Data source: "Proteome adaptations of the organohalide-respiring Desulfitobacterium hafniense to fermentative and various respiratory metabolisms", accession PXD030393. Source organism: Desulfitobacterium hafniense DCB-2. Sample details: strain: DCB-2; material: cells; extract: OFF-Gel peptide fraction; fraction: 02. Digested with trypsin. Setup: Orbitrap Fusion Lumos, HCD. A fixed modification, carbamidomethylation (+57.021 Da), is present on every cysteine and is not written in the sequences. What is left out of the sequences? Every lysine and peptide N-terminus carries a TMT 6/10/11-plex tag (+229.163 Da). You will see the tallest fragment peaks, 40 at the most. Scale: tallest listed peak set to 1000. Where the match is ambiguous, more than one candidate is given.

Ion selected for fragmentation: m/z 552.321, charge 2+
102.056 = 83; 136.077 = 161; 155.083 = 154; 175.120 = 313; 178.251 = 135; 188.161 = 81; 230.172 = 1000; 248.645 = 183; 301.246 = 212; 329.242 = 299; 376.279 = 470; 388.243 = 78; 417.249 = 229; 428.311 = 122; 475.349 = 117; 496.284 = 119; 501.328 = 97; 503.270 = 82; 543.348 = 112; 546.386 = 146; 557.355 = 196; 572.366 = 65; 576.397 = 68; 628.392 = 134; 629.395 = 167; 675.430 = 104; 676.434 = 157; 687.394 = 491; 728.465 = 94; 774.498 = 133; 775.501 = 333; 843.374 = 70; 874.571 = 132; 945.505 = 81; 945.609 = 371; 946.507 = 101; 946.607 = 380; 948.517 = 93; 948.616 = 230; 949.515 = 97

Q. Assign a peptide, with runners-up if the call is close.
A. SALADIER (near certain, 98%)

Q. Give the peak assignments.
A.
175.120	y1+
417.249	y3+
388.243	b2+
501.328	b3+
572.366	b4+
687.394	b5+
102.056	immonium E
230.172	cleaved tag

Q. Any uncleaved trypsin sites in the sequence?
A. No missed cleavages.

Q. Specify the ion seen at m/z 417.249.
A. The peak at m/z 417.249 comes from y3+, that is, the last 3 residues (IER), charge 1+.